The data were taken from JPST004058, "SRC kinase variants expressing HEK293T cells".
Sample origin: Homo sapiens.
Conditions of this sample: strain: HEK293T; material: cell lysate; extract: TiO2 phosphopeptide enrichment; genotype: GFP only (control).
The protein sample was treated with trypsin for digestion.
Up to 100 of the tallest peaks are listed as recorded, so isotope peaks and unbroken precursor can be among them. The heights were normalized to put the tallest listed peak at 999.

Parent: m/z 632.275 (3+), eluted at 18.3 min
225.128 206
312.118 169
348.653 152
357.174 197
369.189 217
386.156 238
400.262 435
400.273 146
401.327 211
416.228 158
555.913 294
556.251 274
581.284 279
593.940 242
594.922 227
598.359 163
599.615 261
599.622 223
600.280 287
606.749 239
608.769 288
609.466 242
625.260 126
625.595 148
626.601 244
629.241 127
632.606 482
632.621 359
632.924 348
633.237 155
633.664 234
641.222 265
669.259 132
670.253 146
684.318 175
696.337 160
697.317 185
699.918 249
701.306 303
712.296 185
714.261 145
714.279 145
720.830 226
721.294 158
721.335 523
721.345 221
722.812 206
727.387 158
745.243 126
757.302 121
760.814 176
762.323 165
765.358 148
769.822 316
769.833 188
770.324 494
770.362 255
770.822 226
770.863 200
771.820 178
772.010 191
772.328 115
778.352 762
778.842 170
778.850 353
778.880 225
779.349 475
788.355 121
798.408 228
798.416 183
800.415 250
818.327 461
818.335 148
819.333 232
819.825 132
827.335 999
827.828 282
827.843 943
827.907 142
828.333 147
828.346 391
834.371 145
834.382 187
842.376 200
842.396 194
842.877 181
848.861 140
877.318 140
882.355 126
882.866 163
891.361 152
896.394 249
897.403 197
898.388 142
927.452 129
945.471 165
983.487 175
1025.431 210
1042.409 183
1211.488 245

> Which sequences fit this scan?
1. IQDPTEDAEAEDT(+79.97)PRK (99%)

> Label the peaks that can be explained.
400.262 [y(3)] | 581.284 [y(4)] | 348.653 [y(5) 2+] | 896.394 [y(7)] | 1025.431 [y(8)] | 1211.488 [y(10)] | 721.294 [y(12) 2+] | 769.822 [y(13) 2+] | 827.335 [y(14) 2+] | 891.361 [y(15) 2+] | 357.174 [b(3)] | 684.318 [b(6)] | 798.408 [y(7)-H3PO4] | 927.452 [y(8)-H3PO4] | 712.296 [y(12)-H2O 2+] | 720.830 [y(13)-H3PO4 2+] | 760.814 [y(13)-H2O 2+] | 778.352 [y(14)-H3PO4 2+] | 818.327 [y(14)-H2O 2+] | 842.376 [y(15)-H3PO4 2+] | 882.355 [y(15)-H2O 2+] | 882.866 [y(15)-NH3 2+] | 225.128 [b(2)-NH3] | 599.615 [p-H3PO4 3+] | 626.601 [p-NH3 3+] | 770.324 [y(13) 2+ 13C] | 770.822 [y(13) 2+ 13C2] | 778.850 [y(14)-H3PO4 2+ 13C] | 779.349 [y(14)-H3PO4 2+ 13C2] | 827.843 [y(14) 2+ 13C] | 828.346 [y(14) 2+ 13C2] | 842.877 [y(15)-H3PO4 2+ 13C] | 897.403 [y(7) 13C]

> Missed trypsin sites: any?
Yes: after R15 (1 in all).

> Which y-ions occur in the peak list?
y3, y4, y5, y7, y8, y10, y12, y13, y14 and y15.

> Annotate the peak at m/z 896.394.
You are looking at y(7) at m/z 896.394, which corresponds to the last 7 residues (AEDTPRK), charge 1+.